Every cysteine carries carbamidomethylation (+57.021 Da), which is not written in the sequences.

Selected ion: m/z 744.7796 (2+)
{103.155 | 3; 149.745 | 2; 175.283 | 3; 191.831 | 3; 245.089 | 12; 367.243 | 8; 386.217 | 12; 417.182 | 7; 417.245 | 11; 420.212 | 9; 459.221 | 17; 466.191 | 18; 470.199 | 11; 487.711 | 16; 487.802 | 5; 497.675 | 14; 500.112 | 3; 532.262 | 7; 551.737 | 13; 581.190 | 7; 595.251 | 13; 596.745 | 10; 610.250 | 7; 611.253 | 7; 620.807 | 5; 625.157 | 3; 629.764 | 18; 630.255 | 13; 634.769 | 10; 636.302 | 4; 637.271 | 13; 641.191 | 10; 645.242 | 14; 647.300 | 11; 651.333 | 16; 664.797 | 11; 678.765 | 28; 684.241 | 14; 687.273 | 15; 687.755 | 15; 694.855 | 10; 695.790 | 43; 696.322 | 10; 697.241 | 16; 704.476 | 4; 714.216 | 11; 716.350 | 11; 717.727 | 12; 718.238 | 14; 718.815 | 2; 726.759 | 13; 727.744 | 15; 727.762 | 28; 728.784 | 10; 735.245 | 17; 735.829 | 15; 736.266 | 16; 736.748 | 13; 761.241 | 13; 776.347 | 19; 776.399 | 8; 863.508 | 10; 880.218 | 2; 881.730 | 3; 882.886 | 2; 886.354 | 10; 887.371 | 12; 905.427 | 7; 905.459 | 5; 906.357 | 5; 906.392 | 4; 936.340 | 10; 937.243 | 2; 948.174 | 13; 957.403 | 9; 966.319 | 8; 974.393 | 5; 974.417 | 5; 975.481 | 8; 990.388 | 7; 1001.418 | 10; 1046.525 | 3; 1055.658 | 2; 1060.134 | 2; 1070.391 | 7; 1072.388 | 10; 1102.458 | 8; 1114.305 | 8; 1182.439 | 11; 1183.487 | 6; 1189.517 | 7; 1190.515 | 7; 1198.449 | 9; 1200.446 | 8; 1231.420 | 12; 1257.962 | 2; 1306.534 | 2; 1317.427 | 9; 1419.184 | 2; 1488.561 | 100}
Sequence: NSSQS(+79.97)EEDDIER
Confidence: very strong, 99%
Modified residues: phosphorylation on S5; Elemental formula: C53H86N17O31P; Monoisotopic mass: 1487.5413 Da; Mass error: +2.2 ppm; Intensity explained: 30%; Backbone bonds with an ion: 6 of 11; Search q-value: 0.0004; Protein match: BCL2/adenovirus E1B 19 kDa protein-interacting protein 3 (BNIP3, Q12983); Position in protein: 91-102; Taxon: Homo sapiens; Order taken from the database: S5-E6, I10-R12
Peaks accounted for: y3 (417.25), y8-98^2 (487.71), y9-98^2 (551.74), y10-98^2 (595.25), y5 (647.30), y11^2 (687.76), parent-98^2 (695.79), parent-17^2 (736.27), y6 (776.35), y7-18 (887.37), y8-98 (974.42), y8 (1072.39), y9-98 (1102.46), y9-18 (1182.44), y10-98 (1189.52), y10-98 iso1 (1190.52), y9 (1200.45), parent (1488.56)

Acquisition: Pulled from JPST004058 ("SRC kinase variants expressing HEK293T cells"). The sample material stems from Homo sapiens. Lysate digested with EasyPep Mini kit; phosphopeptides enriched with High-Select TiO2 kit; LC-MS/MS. The sample: strain: HEK293T; material: cell lysate; extract: TiO2 phosphopeptide enrichment. Digestion protease: trypsin.